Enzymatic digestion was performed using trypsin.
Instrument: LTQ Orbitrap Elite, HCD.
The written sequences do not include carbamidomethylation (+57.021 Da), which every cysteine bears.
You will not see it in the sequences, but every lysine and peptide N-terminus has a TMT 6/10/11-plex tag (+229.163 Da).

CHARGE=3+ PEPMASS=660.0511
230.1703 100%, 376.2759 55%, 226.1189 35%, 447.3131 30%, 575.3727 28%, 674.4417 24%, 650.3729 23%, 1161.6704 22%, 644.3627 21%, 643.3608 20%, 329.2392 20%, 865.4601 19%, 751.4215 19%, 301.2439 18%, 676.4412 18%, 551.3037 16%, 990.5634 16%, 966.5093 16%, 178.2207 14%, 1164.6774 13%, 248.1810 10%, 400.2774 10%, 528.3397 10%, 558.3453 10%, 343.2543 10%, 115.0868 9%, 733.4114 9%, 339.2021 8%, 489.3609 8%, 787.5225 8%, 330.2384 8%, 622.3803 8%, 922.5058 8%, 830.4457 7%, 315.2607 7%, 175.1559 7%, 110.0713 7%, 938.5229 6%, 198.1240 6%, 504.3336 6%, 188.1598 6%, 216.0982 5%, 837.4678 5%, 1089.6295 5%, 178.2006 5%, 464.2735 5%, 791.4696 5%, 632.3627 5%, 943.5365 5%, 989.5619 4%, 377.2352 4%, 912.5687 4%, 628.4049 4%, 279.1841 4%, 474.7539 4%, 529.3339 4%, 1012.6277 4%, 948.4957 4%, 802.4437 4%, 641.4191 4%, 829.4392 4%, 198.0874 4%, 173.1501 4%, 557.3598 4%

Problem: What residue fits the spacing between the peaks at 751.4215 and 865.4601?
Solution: A gap of 114.0386 fits asparagine (N), residue mass 114.0429.

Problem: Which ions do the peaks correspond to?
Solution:
- intact tag, 230.1703
- int. PQI, 339.2021
- y1, 376.2759
- b1, 377.2352
- y2, 447.3131
- b2, 464.2735
- b3, 551.3037
- y3-H2O, 557.3598
- y3-NH3, 558.3453
- y3, 575.3727
- a4, 622.3803
- b4-H2O, 632.3627
- b4, 650.3729
- y4, 674.4417
- b5-H2O, 733.4114
- b5, 751.4215
- y5, 787.5225
- a6, 837.4678
- b6, 865.4601
- b7-H2O, 948.4957
- b7, 966.5093
- y7, 1012.6277

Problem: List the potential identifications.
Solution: FSSVTNTPQIVQAK - confident, 99%

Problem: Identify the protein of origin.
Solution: Nebulin-related-anchoring protein (Nrap, Q80XB4), residues 485 to 498.